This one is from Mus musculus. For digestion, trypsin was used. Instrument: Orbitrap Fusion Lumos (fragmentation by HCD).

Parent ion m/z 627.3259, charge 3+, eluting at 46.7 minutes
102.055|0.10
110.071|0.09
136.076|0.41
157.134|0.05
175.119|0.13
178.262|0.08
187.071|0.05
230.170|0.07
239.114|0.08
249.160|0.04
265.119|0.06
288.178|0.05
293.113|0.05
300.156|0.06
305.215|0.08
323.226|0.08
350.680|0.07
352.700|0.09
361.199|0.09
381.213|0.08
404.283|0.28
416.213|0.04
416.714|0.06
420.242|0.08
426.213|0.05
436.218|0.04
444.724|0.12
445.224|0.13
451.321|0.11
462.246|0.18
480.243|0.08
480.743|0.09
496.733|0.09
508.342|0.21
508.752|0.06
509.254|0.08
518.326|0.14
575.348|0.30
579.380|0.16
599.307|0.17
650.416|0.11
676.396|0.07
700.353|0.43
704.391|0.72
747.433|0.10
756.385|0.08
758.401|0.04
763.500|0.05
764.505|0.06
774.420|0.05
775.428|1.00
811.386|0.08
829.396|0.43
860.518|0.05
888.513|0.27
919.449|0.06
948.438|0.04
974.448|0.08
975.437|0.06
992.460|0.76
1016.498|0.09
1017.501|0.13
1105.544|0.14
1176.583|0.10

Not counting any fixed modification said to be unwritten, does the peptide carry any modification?
Yes, the following: a TMTpro tag on the N-terminus.

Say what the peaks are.
102.055: Imm-E | 110.071: Imm-H | 136.076: Imm-Y | 175.119: y1+ | 187.071: internal GE | 239.114: internal TH | 265.119: internal YE-CO | 293.113: internal YE | 300.156: y4++ | 305.215: whole tag | 350.680: y5++ | 361.199: y2+ | 404.283: b1+ | 445.224: y3-NH3+ | 462.246: y3+ | 496.733: y7++ | 518.326: b2+ | 575.348: b3+ | 599.307: y4+ | 676.396: a4+ | 700.353: y5+ | 704.391: b4+ | 747.433: a5+ | 758.401: b5-NH3+ | 775.428: b5+ | 811.386: y6-H2O+ | 829.396: y6+ | 860.518: a6+ | 888.513: b6+ | 974.448: y7-H2O+ | 975.437: y7-NH3+ | 992.460: y7+ | 1105.544: y8+ | 1176.583: y9+

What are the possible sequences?
#1 (tmtpro)-VNGEAIYETHTWR - confident, 99%

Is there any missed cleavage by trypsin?
Zero missed sites.

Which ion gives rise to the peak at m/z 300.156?
The ion at m/z 300.156 is y4++, corresponding to the last 4 residues (HTWR), charge 2+.

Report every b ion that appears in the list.
b1, b2, b3, b4, b5 and b6.